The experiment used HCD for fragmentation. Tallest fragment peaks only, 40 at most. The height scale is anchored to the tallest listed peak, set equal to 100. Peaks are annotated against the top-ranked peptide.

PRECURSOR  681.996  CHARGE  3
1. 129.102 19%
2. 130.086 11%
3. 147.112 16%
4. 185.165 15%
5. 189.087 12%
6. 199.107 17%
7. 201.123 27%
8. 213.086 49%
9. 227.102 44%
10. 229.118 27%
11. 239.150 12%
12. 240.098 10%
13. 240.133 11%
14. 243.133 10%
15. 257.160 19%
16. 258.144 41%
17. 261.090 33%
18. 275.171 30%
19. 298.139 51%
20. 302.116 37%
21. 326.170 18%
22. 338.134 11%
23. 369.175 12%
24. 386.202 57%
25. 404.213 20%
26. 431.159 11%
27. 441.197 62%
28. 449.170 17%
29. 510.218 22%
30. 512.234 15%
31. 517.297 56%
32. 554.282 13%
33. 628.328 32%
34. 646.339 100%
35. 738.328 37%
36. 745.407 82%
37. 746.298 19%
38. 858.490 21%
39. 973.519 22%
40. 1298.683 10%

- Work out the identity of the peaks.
  147.112 = y1 +K | 275.171 = y2 +Q | 404.213 = y3 +E | 517.297 = y4 +I | 646.339 = y5 +E | 745.407 = y6 +V | 858.490 = y7 +L | 973.519 = y8 +D | 1298.683 = y11 +PDL | 189.087 = b2 +ST | 449.170 = b4 +ME | 746.298 = b7 +PEA | 129.102 = y1-H2O | 130.086 = y1-NH3 | 257.160 = y2-H2O | 258.144 = y2-NH3 | 386.202 = y3-H2O | 628.328 = y5-H2O | 302.116 = b3-H2O | 431.159 = b4-H2O | 199.107 = internal EP-CO | 201.123 = internal DL-CO | 213.086 = internal PD | 227.102 = internal EP | 229.118 = internal DL | 243.133 = internal EI | 261.090 = internal ME | 298.139 = internal PEA | 326.170 = internal PDL | 441.197 = internal PDLD | 510.218 = internal PEAPD | 554.282 = internal PDLDL

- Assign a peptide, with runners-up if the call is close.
  STMEPEAPDLDLVEIEQK - 0.99

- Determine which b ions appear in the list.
  b2, b4 and b7.